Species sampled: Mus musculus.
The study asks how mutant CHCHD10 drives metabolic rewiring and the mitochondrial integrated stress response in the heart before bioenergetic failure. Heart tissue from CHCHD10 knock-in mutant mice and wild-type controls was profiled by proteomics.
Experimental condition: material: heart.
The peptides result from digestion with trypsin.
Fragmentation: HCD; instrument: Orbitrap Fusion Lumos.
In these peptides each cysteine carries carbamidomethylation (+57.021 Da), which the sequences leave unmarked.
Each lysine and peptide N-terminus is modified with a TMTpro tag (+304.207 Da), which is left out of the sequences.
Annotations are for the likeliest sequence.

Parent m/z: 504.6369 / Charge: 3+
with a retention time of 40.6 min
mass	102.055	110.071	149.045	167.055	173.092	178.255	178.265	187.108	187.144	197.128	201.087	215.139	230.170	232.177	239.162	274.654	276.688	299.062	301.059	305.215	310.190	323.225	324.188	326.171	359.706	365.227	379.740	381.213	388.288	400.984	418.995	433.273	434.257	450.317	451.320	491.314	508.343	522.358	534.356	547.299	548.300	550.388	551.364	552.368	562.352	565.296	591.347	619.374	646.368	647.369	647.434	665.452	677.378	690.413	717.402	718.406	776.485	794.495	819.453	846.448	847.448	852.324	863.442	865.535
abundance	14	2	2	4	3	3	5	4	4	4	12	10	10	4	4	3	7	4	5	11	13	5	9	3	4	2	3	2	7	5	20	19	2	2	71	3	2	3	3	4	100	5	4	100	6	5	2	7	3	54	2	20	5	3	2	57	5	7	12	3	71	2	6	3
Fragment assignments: 451.32 -> y1 +K; 552.37 -> y2 +T; 276.69 -> y2(2+); 665.45 -> y3 +I; 794.50 -> y4 +E; 865.54 -> y5 +A; 433.27 -> b1 +Q; 548.30 -> b2 +D; 647.37 -> b3 +V; 718.41 -> b4 +A; 847.45 -> b5 +E; 534.36 -> y2-18; 776.49 -> y4-18; 619.37 -> a3; 690.41 -> a4; 819.45 -> a5; 173.09 -> int AE-28; 187.14 -> int IT-28; 197.13 -> int IT-18; 201.09 -> int AE; 215.14 -> int IT; 102.06 -> Imm-E; 305.22 -> tag ion
Call: QDVAEITK - 99%
Modifications: only the fixed ones | Monoisotopic mass: 1510.8852 Da | Precursor error: +2.4 ppm | Matched intensity: 76% | Bond coverage: 7 of 7 | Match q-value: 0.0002 | Measured neutral mass: 1510.889 Da